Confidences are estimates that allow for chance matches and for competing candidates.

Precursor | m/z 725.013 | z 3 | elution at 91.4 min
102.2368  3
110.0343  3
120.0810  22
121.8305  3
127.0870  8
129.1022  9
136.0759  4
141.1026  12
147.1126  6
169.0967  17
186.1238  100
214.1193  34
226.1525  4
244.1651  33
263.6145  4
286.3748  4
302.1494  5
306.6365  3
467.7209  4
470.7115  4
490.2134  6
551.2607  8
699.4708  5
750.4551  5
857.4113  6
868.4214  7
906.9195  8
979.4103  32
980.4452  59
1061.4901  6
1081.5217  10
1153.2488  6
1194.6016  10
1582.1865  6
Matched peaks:
m/z 147.1126: y1
m/z 244.1651: y2
m/z 551.2607: y4
m/z 979.4103: y8
m/z 490.2134: y8++
m/z 906.9195: y16++
m/z 980.4452: y17++
m/z 214.1193: b2
m/z 1081.5217: b10
m/z 1194.6016: b11
m/z 129.1022: y1-H2O
m/z 226.1525: y2-H2O
m/z 186.1238: a2
m/z 120.0810: F immonium
Best match: NVFTALGLNELPTDDC(+57.02)FPK + a sodium ion in place of a proton (+21.982 Da) (site open)
Confidence: weak
Alternative assignments: n/a
Observed mass: 2172.017 Da

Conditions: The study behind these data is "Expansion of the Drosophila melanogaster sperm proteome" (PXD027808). Sampled organism(s): Drosophila melanogaster. Protease used: trypsin. Tandem mass spectra were obtained on Q Exactive.